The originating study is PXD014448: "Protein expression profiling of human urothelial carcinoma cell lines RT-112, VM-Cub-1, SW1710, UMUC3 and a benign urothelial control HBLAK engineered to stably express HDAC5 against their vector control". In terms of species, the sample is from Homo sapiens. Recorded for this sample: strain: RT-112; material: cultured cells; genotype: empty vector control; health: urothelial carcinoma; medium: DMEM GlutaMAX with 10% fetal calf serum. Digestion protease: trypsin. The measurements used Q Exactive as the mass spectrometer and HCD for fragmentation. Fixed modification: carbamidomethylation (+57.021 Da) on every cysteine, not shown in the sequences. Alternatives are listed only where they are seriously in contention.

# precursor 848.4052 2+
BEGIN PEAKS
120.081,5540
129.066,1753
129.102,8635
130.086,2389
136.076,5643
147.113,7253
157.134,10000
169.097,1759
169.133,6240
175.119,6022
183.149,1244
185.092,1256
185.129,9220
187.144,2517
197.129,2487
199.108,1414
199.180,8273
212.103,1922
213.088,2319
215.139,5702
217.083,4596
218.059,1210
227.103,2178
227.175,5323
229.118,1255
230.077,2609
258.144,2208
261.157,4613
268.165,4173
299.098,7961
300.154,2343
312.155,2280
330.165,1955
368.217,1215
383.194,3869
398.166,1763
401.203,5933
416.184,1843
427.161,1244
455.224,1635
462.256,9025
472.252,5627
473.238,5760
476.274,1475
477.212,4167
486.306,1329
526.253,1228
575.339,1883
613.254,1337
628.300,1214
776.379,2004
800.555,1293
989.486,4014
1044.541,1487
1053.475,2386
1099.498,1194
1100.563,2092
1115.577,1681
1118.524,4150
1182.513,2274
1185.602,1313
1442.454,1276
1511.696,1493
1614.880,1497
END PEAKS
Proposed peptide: ALDTLEDDM(ox)TISVEK 99%
Chemical formula: C70H118N16O30S | Monoisotopic mass: 1694.7920 Da | Precursor error: +2.2 ppm | Share of listed intensity explained: 36% | Backbone bonds with an ion: 8 of 14 | Protein's organism: Homo sapiens | Order not fixed by the main ion series: A1-L2, D7-T10, S12-E14
What each peak is:
y1-H2O	129.102
y1-NH3	130.086
y1	147.113
a2	157.134
b2	185.129
y2-H2O	258.144
b3	300.154
internal-LDT-H2O	312.155
internal-LDT	330.165
b4-H2O	383.194
b4	401.203
y4	462.256
y5	575.339
y9	1053.475
y10-CH4SO	1118.524
y10	1182.513